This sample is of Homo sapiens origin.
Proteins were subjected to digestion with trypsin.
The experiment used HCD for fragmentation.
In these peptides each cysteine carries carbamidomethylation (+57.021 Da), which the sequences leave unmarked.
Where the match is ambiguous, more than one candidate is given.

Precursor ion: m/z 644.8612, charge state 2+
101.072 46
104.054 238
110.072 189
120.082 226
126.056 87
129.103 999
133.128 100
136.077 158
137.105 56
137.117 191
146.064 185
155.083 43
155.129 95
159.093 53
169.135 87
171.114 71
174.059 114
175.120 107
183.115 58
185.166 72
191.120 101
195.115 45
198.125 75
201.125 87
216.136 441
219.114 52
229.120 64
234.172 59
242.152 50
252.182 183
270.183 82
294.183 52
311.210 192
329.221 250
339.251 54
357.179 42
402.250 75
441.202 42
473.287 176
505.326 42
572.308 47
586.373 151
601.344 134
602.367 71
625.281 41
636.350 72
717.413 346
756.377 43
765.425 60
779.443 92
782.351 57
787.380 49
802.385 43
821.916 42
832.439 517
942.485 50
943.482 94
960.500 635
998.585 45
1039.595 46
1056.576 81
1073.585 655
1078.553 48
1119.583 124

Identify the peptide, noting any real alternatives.
SKLQDMLANLR (almost certain)

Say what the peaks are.
Q immonium at 101.072, M immonium at 104.054, y1 at 175.120, b2-18 at 198.125, b2 at 216.136, int LQ at 242.152, b3-18 at 311.210, b3 at 329.221, int LQD at 357.179, y3 at 402.250, y4 at 473.287, b5 at 572.308, y5 at 586.373, y10^2 at 601.344, precursor-17^2 at 636.350, y6 at 717.413, y7 at 832.439, y8-18 at 942.485, y8-17 at 943.482, y8 at 960.500, y9 at 1073.585

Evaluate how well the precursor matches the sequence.
Since the calculated m/z is 644.8557, the error works out to +8.5 ppm.